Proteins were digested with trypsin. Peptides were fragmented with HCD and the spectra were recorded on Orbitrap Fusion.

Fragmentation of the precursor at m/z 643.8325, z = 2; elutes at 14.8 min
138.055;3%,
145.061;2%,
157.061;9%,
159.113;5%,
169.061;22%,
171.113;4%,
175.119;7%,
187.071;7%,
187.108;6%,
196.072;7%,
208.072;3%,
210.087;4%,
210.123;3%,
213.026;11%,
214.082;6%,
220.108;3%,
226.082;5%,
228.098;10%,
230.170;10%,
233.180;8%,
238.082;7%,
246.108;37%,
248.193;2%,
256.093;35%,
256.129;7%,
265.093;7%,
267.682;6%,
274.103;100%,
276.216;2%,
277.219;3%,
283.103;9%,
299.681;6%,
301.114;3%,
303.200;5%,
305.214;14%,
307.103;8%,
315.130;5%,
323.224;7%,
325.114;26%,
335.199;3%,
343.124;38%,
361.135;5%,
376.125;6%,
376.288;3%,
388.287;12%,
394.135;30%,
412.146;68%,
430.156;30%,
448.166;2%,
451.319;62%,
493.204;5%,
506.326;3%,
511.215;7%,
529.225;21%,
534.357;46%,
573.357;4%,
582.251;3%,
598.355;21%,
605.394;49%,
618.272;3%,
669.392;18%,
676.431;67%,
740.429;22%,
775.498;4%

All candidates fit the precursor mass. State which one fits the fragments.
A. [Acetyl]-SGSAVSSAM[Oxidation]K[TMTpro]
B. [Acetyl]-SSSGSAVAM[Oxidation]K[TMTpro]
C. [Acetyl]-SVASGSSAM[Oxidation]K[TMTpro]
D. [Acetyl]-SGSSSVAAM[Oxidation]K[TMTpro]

The answer is [Acetyl]-SGSSSVAAM[Oxidation]K[TMTpro], option D. Number of matched b and y ions: 6 for A, 6 for B, 4 for C and 9 for D.

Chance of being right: 0.99
Assigned peaks: 451.319 (y(1)); 598.355 (y(2)); 669.392 (y(3)); 740.429 (y(4)); 187.071 (b(2)); 274.103 (b(3)); 361.135 (b(4)); 448.166 (b(5)); 618.272 (b(7)); 534.357 (y(2)-CH4SO); 605.394 (y(3)-CH4SO); 676.431 (y(4)-CH4SO); 775.498 (y(5)-CH4SO); 169.061 (b(2)-H2O); 256.093 (b(3)-H2O); 343.124 (b(4)-H2O); 430.156 (b(5)-H2O); 529.225 (b(6)-H2O); 246.108 (a(3)); 145.061 (int. GS); 159.113 (int. SV-CO); 171.113 (int. VA); 187.108 (int. SV); 305.214 (cleaved tag)